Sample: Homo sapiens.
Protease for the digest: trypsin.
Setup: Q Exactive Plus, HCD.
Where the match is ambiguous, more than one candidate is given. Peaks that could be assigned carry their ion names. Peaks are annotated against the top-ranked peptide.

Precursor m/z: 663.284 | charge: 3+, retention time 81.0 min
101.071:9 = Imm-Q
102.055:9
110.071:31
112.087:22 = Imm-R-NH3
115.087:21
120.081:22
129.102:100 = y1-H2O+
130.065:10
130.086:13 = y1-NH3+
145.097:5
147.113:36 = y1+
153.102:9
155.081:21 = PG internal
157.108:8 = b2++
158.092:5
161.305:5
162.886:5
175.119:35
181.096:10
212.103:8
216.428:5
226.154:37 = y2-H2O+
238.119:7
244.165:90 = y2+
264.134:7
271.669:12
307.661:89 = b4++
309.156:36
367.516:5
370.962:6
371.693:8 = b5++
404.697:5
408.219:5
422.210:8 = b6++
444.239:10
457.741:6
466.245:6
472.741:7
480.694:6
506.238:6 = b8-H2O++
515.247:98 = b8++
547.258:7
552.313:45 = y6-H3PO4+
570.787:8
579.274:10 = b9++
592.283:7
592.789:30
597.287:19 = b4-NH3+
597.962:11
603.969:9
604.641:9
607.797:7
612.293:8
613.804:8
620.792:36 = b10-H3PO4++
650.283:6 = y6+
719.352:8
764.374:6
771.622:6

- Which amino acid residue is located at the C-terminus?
  Residue: lysine (K).

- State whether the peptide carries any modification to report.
  Yes. Reportable: phosphorylation on T10 and phosphorylation on T14.

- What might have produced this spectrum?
  RRWDQTADQT(ph)PGAT(ph)PK
P(correct): 99%
Alternatives: none close

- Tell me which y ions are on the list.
  y1, y2 and y6.

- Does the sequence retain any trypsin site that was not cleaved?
  Missed sites: 2, after R1 and R2.